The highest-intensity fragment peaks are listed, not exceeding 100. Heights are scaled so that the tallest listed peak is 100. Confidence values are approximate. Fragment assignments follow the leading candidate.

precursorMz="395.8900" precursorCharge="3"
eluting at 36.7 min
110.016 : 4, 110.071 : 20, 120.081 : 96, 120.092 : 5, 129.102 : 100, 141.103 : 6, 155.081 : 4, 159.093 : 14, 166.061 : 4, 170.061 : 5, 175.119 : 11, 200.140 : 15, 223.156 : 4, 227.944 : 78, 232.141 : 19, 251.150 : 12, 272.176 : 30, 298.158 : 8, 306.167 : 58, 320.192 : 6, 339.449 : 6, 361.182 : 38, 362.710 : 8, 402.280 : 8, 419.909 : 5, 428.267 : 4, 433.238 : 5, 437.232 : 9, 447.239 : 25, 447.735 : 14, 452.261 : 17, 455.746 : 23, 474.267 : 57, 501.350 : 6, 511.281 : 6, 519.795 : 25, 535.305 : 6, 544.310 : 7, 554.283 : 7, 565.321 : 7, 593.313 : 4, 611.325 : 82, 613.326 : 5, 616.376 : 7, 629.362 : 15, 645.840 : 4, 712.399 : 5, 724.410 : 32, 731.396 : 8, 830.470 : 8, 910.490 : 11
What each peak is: 110.071 imm. H | 120.081 imm. F | 159.093 imm. W | 175.119 y1 | 223.156 internal IH-CO | 232.141 y2 | 251.150 internal IH | 306.167 y5^2 | 361.182 y3 | 362.710 y6^2 | 428.267 internal KWI | 437.232 internal WIH | 447.239 y7-NH3^2 | 455.746 y7^2 | 474.267 y4 | 511.281 y8-NH3^2 | 519.795 y8^2 | 565.321 internal KWIH | 593.313 y5-H2O | 611.325 y5 | 712.399 b5 | 724.410 y6 | 910.490 y7
Call: FKWIHIEGR (0.99)
Calculated mass: 1184.6455 Da
Bonds covered: 8 of 8

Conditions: The study covers Mus musculus and Heterocephalus glaber. Experimental condition: extract: in-gel tryptic digest. The proteins underwent trypsin digestion. Instrument: Orbitrap Exploris 480, HCD.